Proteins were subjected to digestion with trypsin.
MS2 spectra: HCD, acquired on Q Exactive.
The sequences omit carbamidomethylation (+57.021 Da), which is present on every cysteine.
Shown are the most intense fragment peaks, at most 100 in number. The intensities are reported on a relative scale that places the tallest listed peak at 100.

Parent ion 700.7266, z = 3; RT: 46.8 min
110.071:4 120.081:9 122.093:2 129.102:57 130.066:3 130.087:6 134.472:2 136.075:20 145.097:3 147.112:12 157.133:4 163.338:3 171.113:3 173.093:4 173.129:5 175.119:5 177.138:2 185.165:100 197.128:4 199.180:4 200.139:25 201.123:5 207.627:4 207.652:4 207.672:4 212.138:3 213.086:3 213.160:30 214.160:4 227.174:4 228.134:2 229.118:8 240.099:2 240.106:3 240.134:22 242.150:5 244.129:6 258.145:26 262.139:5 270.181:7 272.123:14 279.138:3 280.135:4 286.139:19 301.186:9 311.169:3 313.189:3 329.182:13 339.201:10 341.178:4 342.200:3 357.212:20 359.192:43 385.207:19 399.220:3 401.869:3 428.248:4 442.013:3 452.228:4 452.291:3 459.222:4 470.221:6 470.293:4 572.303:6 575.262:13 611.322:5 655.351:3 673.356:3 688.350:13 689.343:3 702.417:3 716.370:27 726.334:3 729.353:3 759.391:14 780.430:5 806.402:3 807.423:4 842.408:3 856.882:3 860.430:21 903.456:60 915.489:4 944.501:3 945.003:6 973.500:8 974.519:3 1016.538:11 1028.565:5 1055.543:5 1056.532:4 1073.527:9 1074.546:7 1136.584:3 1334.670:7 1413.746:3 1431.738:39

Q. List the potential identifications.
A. LVGSLAKPPTYLTALSEPDK
Probability: 0.99

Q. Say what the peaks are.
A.
ion	m/z
y(1)-18	129.102
y(1)-17	130.087
imm(Y)	136.075
int TA-28	145.097
y(1)	147.112
int TA	173.093
int SL-28	173.129
a(2)	185.165
int AK	200.139
int SL	201.123
int PD	213.086
b(2)	213.160
int GSL-18	240.134
y(2)-18	244.129
int GSL	258.145
y(2)	262.139
b(3)	270.181
int GSLA	329.182
b(4)-18	339.201
y(3)-18	341.178
b(4)	357.212
y(3)	359.192
b(5)-18	452.291
int PPTY	459.222
y(4)-18	470.221
b(5)	470.293
int PPTYL	572.303
y(5)	575.262
int PPTYLT	673.356
y(6)	688.350
y(13)^2	716.370
y(7)	759.391
y(14)^2	780.430
y(15)-17^2	807.423
y(8)	860.430
y(18)^2	944.501
y(18)^2 isotope	945.003
y(10)	1136.584
y(12)	1334.670
y(13)-18	1413.746
y(13)	1431.738